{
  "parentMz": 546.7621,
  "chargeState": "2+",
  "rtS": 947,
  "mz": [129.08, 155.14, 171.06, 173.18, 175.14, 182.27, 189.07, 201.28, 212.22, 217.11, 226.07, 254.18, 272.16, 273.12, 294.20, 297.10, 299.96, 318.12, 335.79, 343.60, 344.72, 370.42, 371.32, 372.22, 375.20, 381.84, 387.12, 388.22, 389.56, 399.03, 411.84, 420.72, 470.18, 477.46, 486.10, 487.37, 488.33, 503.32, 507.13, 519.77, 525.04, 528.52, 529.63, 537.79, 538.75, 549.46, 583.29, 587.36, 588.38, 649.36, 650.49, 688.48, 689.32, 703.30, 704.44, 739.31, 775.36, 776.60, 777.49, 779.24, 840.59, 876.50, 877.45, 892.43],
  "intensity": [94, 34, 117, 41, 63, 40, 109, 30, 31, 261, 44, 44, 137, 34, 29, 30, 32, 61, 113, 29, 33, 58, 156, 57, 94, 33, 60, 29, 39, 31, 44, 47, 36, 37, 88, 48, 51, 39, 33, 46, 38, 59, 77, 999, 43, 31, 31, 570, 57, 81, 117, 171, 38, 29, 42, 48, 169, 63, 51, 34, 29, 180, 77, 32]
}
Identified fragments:
m/z 537.79: prec-H2O++
m/z 587.36: y5
m/z 217.11: b2
m/z 876.50: y8
m/z 688.48: y6
m/z 775.36: y7
m/z 335.79: y6-H2O++
m/z 189.07: a2
m/z 375.20: y3
m/z 877.45: y8 isotope
m/z 175.14: y1
m/z 318.12: b3
m/z 387.12: b4-H2O
m/z 588.38: y5 isotope
m/z 689.32: y6 isotope
m/z 344.72: y6++
m/z 294.20: y5++
Best match: TDTSTPDTVR
ID confidence: secure
Close rivals: nothing close
Mods: none
Monoisotopic mass: 1091.5095 Da
Precursor mass error: +0.2 ppm
Explained intensity: 56%
From protein: cysteine synthase (BK022_11395, A0A1S1P688)
Order taken from the database: T1-D2, P6-D7, T8-V9

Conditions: The sample derives from Methylorubrum extorquens PA1. Sample conditions: strain: PA1; material: bacterial cells; setting: in planta (Arabidopsis thaliana phyllosphere). Proteins were proteolysed with trypsin. Acquired on Orbitrap Fusion with HCD. Expect fragment mass errors of up to 0.5 m/z.